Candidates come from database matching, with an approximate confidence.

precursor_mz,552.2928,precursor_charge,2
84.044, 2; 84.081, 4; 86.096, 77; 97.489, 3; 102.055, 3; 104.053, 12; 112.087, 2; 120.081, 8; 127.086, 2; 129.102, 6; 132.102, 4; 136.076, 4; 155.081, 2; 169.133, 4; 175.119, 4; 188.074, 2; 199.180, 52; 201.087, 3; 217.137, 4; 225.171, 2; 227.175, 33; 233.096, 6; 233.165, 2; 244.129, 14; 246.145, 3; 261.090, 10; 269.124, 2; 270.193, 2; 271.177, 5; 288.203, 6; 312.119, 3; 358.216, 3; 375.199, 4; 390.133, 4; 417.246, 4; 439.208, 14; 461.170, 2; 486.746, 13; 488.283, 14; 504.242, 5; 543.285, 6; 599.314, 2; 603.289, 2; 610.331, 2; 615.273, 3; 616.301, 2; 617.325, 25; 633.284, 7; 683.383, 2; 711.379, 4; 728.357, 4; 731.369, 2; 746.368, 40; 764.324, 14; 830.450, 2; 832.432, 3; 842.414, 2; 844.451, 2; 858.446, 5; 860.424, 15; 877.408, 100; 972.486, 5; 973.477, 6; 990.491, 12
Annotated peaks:
ion	m/z
y1 +I	132.102
y2 +R	288.203
y3 +E	417.246
y4 +A	488.283
y5 +E	617.325
y6 +E	746.368
y7 +M	877.408
y7^2+	439.208
y8 +L	990.491
b2 +LL	227.175
b3 +M	358.216
b5 +EE	616.301
b8 +AER	972.486
b8^2+	486.746
y2-18	270.193
y2-17	271.177
y5-18	599.314
y6-18	728.357
a2	199.180
prec-18^2+	543.285
EA internal	201.087
ME-28 internal	233.096
ME internal	261.090
MEE internal	390.133
MEEA internal	461.170
imm E-18	84.044
imm L/I	86.096
imm E	102.055
imm M	104.053
imm R-17	112.087
Proposed peptides:
* LLMEEAERI (0.99)
Formula: C47H82N12O16S; Theoretical neutral mass: 1102.5692 Da; Explained intensity: 76%; Bonds covered: 8 of 8; Source protein: Elongator complex protein 3 (ELP3, Q9H9T3); Species: Homo sapiens; Residues whose order the peaks leave open: none

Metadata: Sampled organism(s): Homo sapiens. Sample conditions: run type: fraction series; strain: SK-N-MC expressing HLA-A*02:01; material: cells; health: Ewing sarcoma; treatment: interferon gamma; dose: 100 IU/mL; time: 24 h; extract: HLA class I peptides (bb7.2 immunoprecipitation); fraction: 2. No enzymatic digestion preceded the measurement of these peptides. The mass spectrometer used was Orbitrap Fusion, with HCD as the fragmentation method.